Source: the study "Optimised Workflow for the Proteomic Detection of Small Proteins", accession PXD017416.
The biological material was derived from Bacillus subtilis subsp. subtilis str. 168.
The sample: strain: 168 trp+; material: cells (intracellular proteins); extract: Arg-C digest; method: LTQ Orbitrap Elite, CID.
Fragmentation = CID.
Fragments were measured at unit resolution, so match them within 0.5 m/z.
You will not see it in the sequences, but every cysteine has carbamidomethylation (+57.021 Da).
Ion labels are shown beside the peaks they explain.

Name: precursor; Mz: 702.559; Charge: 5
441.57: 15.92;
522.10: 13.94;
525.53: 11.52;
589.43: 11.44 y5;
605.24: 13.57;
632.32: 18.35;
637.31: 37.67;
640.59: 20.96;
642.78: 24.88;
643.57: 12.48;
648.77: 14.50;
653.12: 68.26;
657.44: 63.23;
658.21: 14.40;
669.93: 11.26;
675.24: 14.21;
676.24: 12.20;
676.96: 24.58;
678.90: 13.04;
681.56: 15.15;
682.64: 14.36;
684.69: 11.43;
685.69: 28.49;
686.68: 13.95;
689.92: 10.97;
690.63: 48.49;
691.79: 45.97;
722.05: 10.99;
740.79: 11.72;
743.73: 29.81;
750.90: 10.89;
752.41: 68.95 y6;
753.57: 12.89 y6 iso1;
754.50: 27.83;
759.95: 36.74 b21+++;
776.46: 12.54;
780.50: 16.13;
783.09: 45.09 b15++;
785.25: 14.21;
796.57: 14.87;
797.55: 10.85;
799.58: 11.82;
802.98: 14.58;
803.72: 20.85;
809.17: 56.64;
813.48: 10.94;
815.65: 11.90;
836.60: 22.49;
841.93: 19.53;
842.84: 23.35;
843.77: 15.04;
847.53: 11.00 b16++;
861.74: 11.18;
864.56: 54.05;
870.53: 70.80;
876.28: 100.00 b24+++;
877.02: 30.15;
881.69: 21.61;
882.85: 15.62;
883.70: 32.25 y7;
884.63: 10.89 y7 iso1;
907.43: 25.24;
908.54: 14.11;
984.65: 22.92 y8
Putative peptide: AGNIHVPIGKVSFEDEKLVENFTTMYDTILK
Certainty: strong
Modified residues: none
Explained intensity: 23%
Bond coverage: 7 of 30
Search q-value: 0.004
Measured neutral mass: 3507.759 Da